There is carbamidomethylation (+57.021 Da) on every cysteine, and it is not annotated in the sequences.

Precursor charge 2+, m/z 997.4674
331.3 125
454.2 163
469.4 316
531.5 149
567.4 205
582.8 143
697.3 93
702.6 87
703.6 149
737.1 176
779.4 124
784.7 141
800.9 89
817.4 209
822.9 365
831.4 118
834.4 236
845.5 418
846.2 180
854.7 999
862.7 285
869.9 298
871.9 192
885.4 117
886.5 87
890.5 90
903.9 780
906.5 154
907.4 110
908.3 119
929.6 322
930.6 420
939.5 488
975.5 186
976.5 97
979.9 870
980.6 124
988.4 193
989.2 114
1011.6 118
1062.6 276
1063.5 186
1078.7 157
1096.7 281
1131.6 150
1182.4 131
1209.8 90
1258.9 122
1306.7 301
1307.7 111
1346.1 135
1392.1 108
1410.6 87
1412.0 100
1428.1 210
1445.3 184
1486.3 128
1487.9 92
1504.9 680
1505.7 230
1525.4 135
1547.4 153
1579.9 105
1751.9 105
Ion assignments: [(331.3, "y3 +GVR"), (531.5, "y5 +TV"), (703.6, "y7 +TA"), (929.6, "y9 +PE"), (1096.7, "y10 +S[+79.9663]"), (1209.8, "y11 +I"), (1306.7, "y12 +P"), (1504.9, "y14 +PT"), (903.9, "y17++ +PGM[+15.9949]"), (1078.7, "y10-H2O"), (854.7, "y17-H3PO4++"), (988.4, "precursor-H2O++"), (1307.7, "y12 13C"), (1505.7, "y14 13C")]
Likeliest peptide: STPGM[+15.9949]PTPIS[+79.9663]PETATVGVR (confidence 98%)
Modifications: oxidation on M5 and phosphorylation on S10
Chemical formula: C81H137N22O32PS
Monoisotopic mass: 1992.9228 Da
Mass error: -1.3 ppm
Intensity explained: 33%
Neutral mass: 1992.920 Da

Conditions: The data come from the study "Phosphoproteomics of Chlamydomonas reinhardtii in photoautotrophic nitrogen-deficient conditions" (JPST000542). Conditions of this sample: organism: Chlamydomonas reinhardtii; material: cells; genotype: wild type; medium: photoautotrophic, nitrogen-deficient, air with 5% CO2. Enzyme used for proteolysis: trypsin. Data acquired on LTQ Orbitrap. Fragments were measured at unit resolution, so match them within 0.5 m/z.